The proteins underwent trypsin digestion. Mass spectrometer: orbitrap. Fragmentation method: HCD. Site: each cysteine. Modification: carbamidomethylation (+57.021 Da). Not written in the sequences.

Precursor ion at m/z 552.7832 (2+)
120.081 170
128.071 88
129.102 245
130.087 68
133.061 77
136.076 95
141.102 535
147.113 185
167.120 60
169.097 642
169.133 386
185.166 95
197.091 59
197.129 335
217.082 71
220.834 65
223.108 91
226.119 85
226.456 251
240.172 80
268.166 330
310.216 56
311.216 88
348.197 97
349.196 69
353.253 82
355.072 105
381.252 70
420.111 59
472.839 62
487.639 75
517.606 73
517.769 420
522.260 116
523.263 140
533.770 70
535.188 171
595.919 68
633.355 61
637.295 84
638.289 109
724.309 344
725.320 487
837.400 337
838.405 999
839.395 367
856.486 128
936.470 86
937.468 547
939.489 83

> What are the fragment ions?
129.102: y1-H2O
130.087: y1-NH3
147.113: y1
169.133: a2
197.129: b2
240.172: a3
268.166: b3
353.253: a4
381.252: b4
637.295: y5
724.309: y6
837.400: y7

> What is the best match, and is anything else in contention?
VPALSVEM(+15.99)DK
P(correct): 0.99

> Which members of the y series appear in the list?
y1, y5, y6 and y7.